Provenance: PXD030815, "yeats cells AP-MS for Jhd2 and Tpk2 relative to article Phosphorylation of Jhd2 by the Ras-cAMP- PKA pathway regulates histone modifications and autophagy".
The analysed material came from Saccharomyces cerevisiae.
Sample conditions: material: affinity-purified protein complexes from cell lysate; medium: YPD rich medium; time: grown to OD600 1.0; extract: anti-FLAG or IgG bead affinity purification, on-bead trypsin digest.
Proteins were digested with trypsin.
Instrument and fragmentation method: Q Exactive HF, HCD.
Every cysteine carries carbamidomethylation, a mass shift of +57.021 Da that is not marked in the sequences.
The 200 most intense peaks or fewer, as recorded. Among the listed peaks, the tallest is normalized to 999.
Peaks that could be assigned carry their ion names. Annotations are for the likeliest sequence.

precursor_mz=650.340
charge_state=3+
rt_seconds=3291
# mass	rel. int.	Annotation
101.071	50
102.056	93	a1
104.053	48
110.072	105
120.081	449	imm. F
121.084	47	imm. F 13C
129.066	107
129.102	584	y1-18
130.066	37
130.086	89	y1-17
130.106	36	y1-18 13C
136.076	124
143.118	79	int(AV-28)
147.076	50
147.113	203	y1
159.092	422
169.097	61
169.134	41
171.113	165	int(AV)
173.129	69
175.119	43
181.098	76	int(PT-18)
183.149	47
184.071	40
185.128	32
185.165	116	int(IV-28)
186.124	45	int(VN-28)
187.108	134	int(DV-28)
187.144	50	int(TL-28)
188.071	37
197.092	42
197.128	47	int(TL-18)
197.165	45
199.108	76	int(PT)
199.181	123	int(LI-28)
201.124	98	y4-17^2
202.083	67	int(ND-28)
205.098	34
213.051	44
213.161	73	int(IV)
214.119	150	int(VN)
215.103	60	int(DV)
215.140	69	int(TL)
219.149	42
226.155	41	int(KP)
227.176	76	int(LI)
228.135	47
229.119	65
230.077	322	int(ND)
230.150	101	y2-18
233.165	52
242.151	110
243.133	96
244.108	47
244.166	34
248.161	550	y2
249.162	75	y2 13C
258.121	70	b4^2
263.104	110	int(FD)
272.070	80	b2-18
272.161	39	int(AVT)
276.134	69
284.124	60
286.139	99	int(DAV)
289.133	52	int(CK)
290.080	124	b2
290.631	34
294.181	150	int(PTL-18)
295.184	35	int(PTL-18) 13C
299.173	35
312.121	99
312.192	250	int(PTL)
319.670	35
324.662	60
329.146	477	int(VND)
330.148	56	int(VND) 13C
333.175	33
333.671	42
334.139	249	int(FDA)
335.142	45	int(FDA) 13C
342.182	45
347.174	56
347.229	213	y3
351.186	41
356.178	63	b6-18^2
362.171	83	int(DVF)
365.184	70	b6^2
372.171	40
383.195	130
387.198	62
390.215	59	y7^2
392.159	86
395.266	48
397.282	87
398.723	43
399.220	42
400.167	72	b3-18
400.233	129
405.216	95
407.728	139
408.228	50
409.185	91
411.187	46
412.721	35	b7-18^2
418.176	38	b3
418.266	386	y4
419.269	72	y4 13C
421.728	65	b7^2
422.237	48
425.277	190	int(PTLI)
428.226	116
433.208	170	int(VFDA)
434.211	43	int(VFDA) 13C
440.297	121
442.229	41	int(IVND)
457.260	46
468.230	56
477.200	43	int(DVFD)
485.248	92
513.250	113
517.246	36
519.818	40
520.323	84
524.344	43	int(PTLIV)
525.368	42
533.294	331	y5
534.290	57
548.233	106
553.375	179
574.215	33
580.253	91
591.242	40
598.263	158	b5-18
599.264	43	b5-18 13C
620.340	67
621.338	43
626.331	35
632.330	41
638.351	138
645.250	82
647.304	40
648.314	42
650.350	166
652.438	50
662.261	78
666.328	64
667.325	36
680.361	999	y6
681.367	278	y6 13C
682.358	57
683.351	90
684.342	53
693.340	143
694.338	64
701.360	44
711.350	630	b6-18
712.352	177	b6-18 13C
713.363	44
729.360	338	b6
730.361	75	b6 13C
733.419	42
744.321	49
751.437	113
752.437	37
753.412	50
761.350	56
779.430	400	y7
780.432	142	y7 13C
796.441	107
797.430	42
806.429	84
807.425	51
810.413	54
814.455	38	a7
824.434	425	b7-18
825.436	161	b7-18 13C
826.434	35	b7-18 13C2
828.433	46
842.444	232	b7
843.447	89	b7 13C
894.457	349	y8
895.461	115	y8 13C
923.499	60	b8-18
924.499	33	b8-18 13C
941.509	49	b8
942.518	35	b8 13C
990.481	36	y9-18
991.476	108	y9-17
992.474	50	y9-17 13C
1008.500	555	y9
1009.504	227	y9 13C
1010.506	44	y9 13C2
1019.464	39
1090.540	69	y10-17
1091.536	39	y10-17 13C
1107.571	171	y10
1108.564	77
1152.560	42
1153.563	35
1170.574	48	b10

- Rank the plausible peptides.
  1. ECKPTLIVNDVFDAVTK [very strong, 99%]

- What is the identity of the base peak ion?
  m/z 680.361 = y6; the last 6 residues (FDAVTK), charge 1+.

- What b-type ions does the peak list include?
  b2, b3, b4, b6, b7, b8 and b10.

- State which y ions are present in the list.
  y1, y2, y3, y4, y5, y6, y7, y8, y9 and y10.

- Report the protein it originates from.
  Mitochondrial hydrolase YKR070W (YKR070W, P36151), residues 330 to 346.